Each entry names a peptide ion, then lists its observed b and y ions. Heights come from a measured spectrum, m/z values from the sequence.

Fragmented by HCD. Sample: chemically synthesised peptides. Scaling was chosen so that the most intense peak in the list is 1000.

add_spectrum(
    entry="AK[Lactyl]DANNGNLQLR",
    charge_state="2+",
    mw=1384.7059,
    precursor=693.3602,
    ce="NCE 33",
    data=[(175.1190, 143, "y1"), (272.1605, 315, "b2"), (288.2030, 120, "y2"), (387.1874, 323, "b3"), (416.2616, 141, "y3"), (458.2245, 35, "b4"), (529.3456, 90, "y4"), (572.2675, 13, "b5"), (643.3886, 59, "y5"), (657.8417, 6, "y11++"), (686.3104, 7, "b6"), (700.4100, 301, "y6"), (814.4530, 264, "y7"), (928.4959, 356, "y8"), (999.5330, 415, "y9"), (1098.5175, 88, "b10"), (1114.5599, 1000, "y10")]
)

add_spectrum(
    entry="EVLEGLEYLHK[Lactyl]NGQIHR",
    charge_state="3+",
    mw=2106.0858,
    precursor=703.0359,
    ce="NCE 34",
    data=[(175.1190, 481, "y1"), (229.1183, 711, "b2"), (312.1779, 247, "y2"), (342.2024, 101, "b3"), (425.2619, 127, "y3"), (471.2449, 24, "b4"), (531.2836, 476, "y8++"), (553.3205, 59, "y4"), (587.8256, 197, "y9++"), (610.3420, 250, "y5"), (669.3573, 308, "y10++"), (724.3849, 574, "y6"), (733.8786, 246, "y11++"), (790.4206, 116, "y12++"), (818.9313, 1000, "y13++"), (883.4526, 485, "y14++"), (924.5010, 725, "y7"), (939.9947, 448, "y15++"), (989.5289, 26, "y16++"), (1061.5599, 869, "y8"), (1174.6439, 312, "y9"), (1337.7073, 146, "y10"), (1466.7499, 76, "y11")]
)

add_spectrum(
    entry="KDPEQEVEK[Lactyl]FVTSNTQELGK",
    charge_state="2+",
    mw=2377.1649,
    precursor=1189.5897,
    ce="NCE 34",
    data=[(147.1128, 406, "y1"), (204.1343, 600, "y2"), (244.1292, 351, "b2"), (317.2183, 625, "y3"), (446.2609, 437, "y4"), (470.2245, 239, "b4"), (574.3195, 163, "y5"), (612.3170, 197, "y11++"), (675.3672, 496, "y6"), (727.3257, 381, "b6"), (789.4101, 165, "y7"), (826.3941, 202, "b7"), (876.4421, 454, "y8"), (955.4367, 312, "b8"), (977.4898, 1000, "y9"), (1076.5582, 481, "y10"), (1155.5529, 435, "b9"), (1223.6266, 671, "y11"), (1302.6212, 350, "b10"), (1401.6897, 536, "b11"), (1423.7427, 297, "y12"), (1502.7373, 163, "b12"), (1552.7853, 362, "y13"), (1651.8538, 210, "y14")]
)

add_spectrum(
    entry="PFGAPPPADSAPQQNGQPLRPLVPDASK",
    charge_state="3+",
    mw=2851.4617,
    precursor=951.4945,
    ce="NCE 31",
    data=[(147.1128, 444, "y1"), (234.1448, 55, "y2"), (245.1284, 312, "b2"), (302.1499, 1000, "b3"), (305.1819, 71, "y3"), (373.1870, 956, "b4"), (470.2398, 442, "b5"), (517.2617, 616, "y5"), (548.3297, 31, "y10++"), (567.2925, 12, "b6"), (596.8561, 54, "y11++"), (664.3453, 10, "b7"), (735.3824, 64, "b8"), (810.4468, 98, "y15++"), (826.4669, 89, "y8"), (850.4094, 71, "b9"), (874.4761, 120, "y16++"), (923.0025, 140, "y17++"), (958.5211, 49, "y18++"), (982.5680, 54, "y9"), (1002.0370, 144, "y19++"), (1008.4785, 90, "b11"), (1095.0691, 63, "y21++"), (1095.6521, 12, "y10"), (1143.5955, 389, "y22++"), (1192.1218, 926, "y23++"), (1192.7048, 31, "y11"), (1233.5898, 27, "b13"), (1240.6482, 646, "y24++"), (1276.1667, 33, "y25++"), (1304.6775, 219, "y26++"), (1361.6484, 60, "b14"), (1491.8278, 92, "y14"), (1532.7129, 31, "b16"), (1844.9977, 20, "y17")]
)

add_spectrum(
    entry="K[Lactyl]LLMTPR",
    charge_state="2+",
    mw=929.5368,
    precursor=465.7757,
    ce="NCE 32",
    data=[(175.1190, 181, "y1"), (272.1717, 71, "y2"), (309.1756, 8, "y5++"), (314.2074, 232, "b2"), (330.1935, 3, "b5++"), (373.2194, 94, "y3"), (427.2915, 143, "b3"), (504.2599, 282, "y4"), (558.3320, 5, "b4"), (617.3439, 1000, "y5"), (730.4280, 383, "y6")]
)

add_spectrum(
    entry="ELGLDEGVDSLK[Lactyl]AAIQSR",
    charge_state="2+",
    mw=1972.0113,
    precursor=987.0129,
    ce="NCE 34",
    data=[(175.1190, 129, "y1"), (243.1339, 77, "b2"), (262.1510, 125, "y2"), (300.1554, 183, "b3"), (390.2096, 325, "y3"), (413.2395, 19, "b4"), (503.2936, 217, "y4"), (528.2664, 36, "b5"), (574.3307, 345, "y5"), (645.3679, 525, "y6"), (657.3090, 20, "b6"), (714.3304, 27, "b7"), (813.3989, 14, "b8"), (845.4839, 459, "y7"), (928.4258, 11, "b9"), (958.5680, 218, "y8"), (1015.4578, 10, "b10"), (1045.6000, 541, "y9"), (1160.6270, 1000, "y10"), (1259.6954, 208, "y11"), (1316.7168, 667, "y12"), (1399.6951, 10, "b13"), (1445.7594, 296, "y13"), (1560.7864, 377, "y14"), (1673.8705, 24, "y15"), (1730.8920, 63, "y16")]
)

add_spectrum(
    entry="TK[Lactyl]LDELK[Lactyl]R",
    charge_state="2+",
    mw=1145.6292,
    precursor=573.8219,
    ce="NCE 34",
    data=[(175.1190, 95, "y1"), (302.1711, 297, "b2"), (330.1660, 10, "b5++"), (375.2350, 42, "y2"), (415.2551, 49, "b3"), (488.3191, 79, "y3"), (523.2980, 28, "y7++"), (530.2820, 7, "b4"), (617.3617, 274, "y4"), (659.3246, 3, "b5"), (732.3887, 487, "y5"), (845.4727, 1000, "y6"), (1045.5887, 54, "y7")]
)

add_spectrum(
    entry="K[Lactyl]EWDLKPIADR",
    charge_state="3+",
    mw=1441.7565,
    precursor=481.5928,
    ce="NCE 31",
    data=[(175.1190, 299, "y1"), (181.0951, 5, "y3++"), (237.6372, 3, "y4++"), (286.1635, 429, "y5++"), (290.1459, 14, "y2"), (330.1660, 296, "b2"), (350.2110, 65, "y6++"), (361.1830, 187, "y3"), (406.7531, 47, "y7++"), (436.7292, 2, "b6++"), (464.2665, 246, "y8++"), (474.2671, 159, "y4"), (485.2556, 29, "b7++"), (516.2453, 82, "b3"), (557.3062, 125, "y9++"), (571.3198, 1000, "y5"), (577.3162, 1, "b9++"), (621.8275, 34, "y10++"), (631.2722, 196, "b4"), (634.8297, 4, "b10++"), (699.4148, 47, "y6"), (744.3563, 52, "b5"), (812.4988, 36, "y7"), (872.4512, 11, "b6"), (927.5258, 24, "y8")]
)

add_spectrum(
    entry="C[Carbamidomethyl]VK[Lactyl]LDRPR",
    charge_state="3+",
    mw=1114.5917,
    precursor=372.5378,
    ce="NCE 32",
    data=[(136.5895, 6, "y2++"), (175.1190, 66, "y1"), (214.6400, 182, "y3++"), (272.1535, 139, "y4++"), (287.1569, 1, "b4++"), (328.6956, 279, "y5++"), (428.2728, 50, "y3"), (428.7536, 1000, "y6++"), (478.2878, 356, "y7++"), (543.2997, 7, "y4"), (656.3839, 11, "y5"), (856.4999, 1, "y6")]
)

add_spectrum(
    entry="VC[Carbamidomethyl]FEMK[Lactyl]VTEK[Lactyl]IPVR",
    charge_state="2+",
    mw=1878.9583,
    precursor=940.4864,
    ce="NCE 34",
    data=[(175.1190, 385, "y1"), (274.1874, 34, "y2"), (371.2401, 757, "y3"), (484.3242, 209, "y4"), (684.4403, 323, "y5"), (813.4828, 220, "y6"), (914.5306, 1000, "y7"), (1013.5990, 830, "y8"), (1213.7151, 574, "y9"), (1344.7555, 439, "y10"), (1473.7981, 290, "y11"), (1620.8666, 287, "y12")]
)